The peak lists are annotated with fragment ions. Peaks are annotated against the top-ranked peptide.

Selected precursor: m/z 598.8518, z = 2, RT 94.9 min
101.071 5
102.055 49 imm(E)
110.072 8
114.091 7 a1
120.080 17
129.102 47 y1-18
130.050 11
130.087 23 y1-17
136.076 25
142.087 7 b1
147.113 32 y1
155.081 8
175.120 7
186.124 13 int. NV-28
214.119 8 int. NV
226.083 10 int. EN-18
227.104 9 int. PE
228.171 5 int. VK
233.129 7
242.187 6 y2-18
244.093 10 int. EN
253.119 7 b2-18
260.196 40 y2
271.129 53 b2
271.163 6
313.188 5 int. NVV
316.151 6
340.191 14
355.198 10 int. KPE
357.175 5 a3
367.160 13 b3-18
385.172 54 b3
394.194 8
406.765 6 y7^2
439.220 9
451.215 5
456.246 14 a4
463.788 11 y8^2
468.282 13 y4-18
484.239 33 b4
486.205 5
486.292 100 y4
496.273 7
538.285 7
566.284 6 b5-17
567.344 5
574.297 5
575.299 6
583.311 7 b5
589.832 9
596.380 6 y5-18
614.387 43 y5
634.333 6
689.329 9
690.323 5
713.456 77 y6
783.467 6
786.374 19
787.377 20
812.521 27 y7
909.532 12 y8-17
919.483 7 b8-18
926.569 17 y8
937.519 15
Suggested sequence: [+27.9949]-LENVVKPEIK 85%
Precursor error: +6.5 ppm | Share of listed intensity explained: 75% | Bond coverage: 8 of 9 | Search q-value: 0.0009 | Organism: Saccharomyces cerevisiae | Precursor neutral mass: 1195.689 Da | Residues whose order the peaks leave open: P7-E8

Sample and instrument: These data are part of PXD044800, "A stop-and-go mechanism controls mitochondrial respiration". The material is from Saccharomyces cerevisiae. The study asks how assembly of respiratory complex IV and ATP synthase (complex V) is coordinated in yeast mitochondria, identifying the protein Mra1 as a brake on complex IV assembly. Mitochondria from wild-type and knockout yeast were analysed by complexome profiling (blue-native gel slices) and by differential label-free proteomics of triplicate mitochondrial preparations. Sample conditions: material: mitochondria. Peptides were produced with trypsin as the protease. The mass spectrometer used for acquisition was Orbitrap Exploris 480.